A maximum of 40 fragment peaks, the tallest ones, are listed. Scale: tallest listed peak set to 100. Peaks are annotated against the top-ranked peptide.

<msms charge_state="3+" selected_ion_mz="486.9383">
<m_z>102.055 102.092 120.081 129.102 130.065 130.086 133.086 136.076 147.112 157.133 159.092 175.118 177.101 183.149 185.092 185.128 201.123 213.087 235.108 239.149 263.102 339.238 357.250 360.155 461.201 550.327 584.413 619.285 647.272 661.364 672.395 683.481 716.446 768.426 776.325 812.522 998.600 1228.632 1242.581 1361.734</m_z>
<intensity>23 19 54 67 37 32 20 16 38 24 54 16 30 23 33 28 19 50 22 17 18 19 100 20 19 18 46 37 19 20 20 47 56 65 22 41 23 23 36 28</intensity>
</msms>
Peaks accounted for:
147.112,y1 +K
357.250,y3 +PL
584.413,y5 +VK
683.481,y6 +V
812.522,y7 +E
998.600,y8 +W
550.327,y9++ +T
1361.734,y11 +DF
213.087,b2 +PD
360.155,b3 +F
461.201,b4 +T
776.325,b6 +WE
129.102,y1-H2O
130.086,y1-NH3
339.238,y3-H2O
185.092,a2
235.108,internal DF-CO
263.102,internal DF
102.055,immonium E
120.081,immonium F
159.092,immonium W
Peptide matches:
1) PDFTWEVVKPLK: confident, 99%
Monoisotopic mass: 1457.7919 Da
Error: +0.8 ppm
Intensity explained: 60%
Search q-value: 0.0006
Precursor neutral mass: 1457.793 Da
Stretches of unproven order: V8-K9, P10-L11

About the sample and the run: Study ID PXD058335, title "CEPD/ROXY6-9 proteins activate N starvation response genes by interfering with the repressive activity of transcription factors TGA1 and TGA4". The sample analysed here came from Arabidopsis thaliana. Proximity labeling (TurboID) was used to identify proteins near the glutaredoxin-like protein ROXY9/CEPD in Arabidopsis roots, to understand how CEPDs activate nitrogen starvation response genes through TGA1/TGA4 transcription factors. Roots from UBQ10:HA2-TurboID-ROXY9 lines (cepd quadruple mutant background) and a UBQ10:HA2-TurboID control line, grown under full-nutrition or full-to-low nitrogen transfer regimes, were biotin-labeled in 4 independent experiments. Experimental condition: strain: Col-0; material: root; treatment: biotin 150 µM, 1 h; extract: streptavidin pull-down of biotinylated proteins. enzyme=trypsin. Note that the instrument was Q Exactive HF. These are deconvoluted peaks, so an ion of higher charge, the precursor included, can appear at its 1+ m/z.